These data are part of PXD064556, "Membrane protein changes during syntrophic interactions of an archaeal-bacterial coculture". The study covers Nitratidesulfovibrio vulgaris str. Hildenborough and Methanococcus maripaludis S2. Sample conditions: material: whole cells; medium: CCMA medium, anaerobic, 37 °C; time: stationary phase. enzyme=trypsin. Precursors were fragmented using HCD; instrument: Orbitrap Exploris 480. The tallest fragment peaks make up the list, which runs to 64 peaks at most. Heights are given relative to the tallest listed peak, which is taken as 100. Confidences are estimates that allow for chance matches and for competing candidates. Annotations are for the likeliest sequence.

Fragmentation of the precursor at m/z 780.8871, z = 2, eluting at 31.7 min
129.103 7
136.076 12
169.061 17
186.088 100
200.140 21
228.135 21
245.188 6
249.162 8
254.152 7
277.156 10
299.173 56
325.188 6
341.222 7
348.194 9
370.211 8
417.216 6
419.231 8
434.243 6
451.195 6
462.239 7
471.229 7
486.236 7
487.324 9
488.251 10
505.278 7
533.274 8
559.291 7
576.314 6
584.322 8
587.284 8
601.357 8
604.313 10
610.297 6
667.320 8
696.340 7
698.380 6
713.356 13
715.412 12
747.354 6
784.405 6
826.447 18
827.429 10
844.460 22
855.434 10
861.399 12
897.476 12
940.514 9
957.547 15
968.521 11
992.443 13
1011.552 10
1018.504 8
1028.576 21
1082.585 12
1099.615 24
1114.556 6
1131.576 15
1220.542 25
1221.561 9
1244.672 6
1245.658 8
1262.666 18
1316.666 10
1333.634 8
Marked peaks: y5 (610.297), y6 +H (747.354), y7 +N (861.399), y8 +M (992.443), y10 +DI (1220.542), y11 +I (1333.634), y11++ (667.320), b2 +NL (228.135), b3 +I (341.222), a2 (200.140), Imm-Y (136.076)
Sequences that fit:
- NLIDIMNHYQSGR | secure
Chemical formula: C66H105N21O21S
Monoisotopic mass: 1559.7515 Da
Precursor error: +5.2 ppm
Explained intensity: 17%
Order not fixed by the main ion series: N1-L2, D4-I5, Y9-R13